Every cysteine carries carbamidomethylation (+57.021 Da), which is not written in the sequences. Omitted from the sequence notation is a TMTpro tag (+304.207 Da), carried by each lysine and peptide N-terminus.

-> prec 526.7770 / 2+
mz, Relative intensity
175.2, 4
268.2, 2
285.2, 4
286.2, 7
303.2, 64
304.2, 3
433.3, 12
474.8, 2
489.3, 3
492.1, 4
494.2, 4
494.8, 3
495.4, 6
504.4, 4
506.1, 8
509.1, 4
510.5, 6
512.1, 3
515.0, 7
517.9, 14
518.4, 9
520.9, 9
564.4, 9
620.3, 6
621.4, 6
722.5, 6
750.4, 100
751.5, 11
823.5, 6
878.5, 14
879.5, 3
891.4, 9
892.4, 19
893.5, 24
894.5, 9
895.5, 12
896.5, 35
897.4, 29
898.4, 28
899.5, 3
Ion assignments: 175.2 [y1], 303.2 [y2], 620.3 [y5], 433.3 [b2], 504.4 [b3], 750.4 [b5], 878.5 [b6], 285.2 [y2-H2O], 286.2 [y2-NH3], 722.5 [a5], 517.9 [precursor-H2O²⁺], 751.5 [b5 isotope], 879.5 [b6 isotope]
First choice: AGAMDQR
Probability correct: 0.90
Formula: C36[13C]7H74N12[15N]2O14S
Calculated monoisotopic mass: 1051.5405 Da
Mass error: -1.0 ppm
Cleavages seen: 4 of 6
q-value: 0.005
Source protein: Uncharacterized protein KIAA1671 (KIAA1671, Q9BY89)
Position in protein: 937-943
Residues the ladder does not order: A1-G2, M4-D5

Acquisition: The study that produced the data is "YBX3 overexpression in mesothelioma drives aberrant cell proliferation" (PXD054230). Sample species: Homo sapiens. Proteins were proteolysed with trypsin. Peptides were fragmented with CID and the spectra were recorded on Orbitrap Fusion Lumos. Fragment tolerance: 0.5 m/z.